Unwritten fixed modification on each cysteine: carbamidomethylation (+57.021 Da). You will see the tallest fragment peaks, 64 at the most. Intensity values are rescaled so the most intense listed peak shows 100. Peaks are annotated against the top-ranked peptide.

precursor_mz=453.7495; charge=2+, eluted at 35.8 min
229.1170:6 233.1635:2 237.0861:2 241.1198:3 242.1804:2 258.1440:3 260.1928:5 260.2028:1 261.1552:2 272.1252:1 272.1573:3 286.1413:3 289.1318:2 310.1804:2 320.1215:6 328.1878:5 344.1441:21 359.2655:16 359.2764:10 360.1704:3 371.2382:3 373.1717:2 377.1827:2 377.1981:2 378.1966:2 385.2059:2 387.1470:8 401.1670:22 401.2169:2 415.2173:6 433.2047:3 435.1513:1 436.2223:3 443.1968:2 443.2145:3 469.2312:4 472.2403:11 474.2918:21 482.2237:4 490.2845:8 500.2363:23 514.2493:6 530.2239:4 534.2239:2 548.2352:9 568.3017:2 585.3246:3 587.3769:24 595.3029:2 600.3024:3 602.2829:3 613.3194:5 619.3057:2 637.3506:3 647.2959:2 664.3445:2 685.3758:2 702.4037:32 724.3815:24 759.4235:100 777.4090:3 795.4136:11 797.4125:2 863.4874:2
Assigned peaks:
759.4235	y7
702.4037	y6
587.3769	y5
401.1670	internal-GDID
474.2918	y4
344.1441	internal-DID
359.2655	y3
548.2352	b5
229.1170	internal-DI
320.1215	b3
260.1928	y2
328.1878	internal-IDV
530.2239	b5-H2O
443.2145	internal-DIDV
433.2047	b4
286.1413	internal-GDI
647.2959	b6
619.3057	a6
685.3758	y6-NH3
Putative IDs:
1. FGDIDVLK, 0.99
Modified residues: none; Formula: C42H67N9O13; Mass error: -1.5 ppm; Intensity explained: 60%; Protein: ABC transporter ATP-binding protein (CCNA_03681, A0A0H3CDR3); Residues: 60-67; Taxon: Caulobacter vibrioides; Neutral mass: 905.484 Da

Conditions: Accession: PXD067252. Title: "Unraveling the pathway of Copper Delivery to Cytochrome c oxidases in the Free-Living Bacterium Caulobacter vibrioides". The sample was sourced from Caulobacter vibrioides NA1000. Conditions of this sample: strain: NA1000; material: whole cells. The protease used was trypsin. What were the spectra measured on? timsTOF Pro.